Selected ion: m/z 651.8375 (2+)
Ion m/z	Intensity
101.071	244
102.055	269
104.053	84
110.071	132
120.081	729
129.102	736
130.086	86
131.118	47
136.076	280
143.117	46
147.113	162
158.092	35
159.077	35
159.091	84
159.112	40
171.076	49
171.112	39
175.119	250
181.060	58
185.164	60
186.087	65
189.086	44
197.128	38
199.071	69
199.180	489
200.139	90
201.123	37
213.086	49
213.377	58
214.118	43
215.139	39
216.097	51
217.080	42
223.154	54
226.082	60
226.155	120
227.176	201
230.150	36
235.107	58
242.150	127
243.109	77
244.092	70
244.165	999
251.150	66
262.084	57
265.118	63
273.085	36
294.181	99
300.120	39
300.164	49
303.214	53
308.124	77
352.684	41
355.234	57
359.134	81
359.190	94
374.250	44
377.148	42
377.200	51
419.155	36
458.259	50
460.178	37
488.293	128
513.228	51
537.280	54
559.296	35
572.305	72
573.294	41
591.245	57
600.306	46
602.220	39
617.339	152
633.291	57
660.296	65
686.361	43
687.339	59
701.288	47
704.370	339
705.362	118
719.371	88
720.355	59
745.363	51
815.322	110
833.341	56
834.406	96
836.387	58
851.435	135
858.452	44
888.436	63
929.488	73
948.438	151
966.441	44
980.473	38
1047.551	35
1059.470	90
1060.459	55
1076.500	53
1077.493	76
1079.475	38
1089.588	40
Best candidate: ILQNDFNVDPK
ID confidence: 99%
Also possible: none in contention
Monoisotopic mass: 1301.6616 Da | Mass error: -0.9 ppm | Cleavages seen: 9 of 10 | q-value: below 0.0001 | Neutral mass: 1301.660 Da | Residues the ladder does not order: none
Peak labels:
Imm-Q 101.071
Imm-F 120.081
y1-H2O 129.102
y1-NH3 130.086
y1 147.113
a2 199.180
y2-H2O 226.155
b2 227.176
y2 244.165
b3 355.234
y3 359.190
int. NDF 377.148
y4 458.259
y5 572.305
y6 719.371
y7 834.406
y8 948.438
y9-NH3 1059.470
y9 1076.500

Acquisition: The biological material was derived from Maribacter sp. MAR_2009_72. Experimental condition: strain: MAR_2009_72 (DSM 29384); material: cells; medium: HaHa_100V with 0.3 g/L casamino acids; treatment: galactose; dose: 2 g/L; time: harvest at OD600 0.25. Digestion of the proteins employed trypsin. Note that the data were acquired on Q Exactive HF with HCD fragmentation.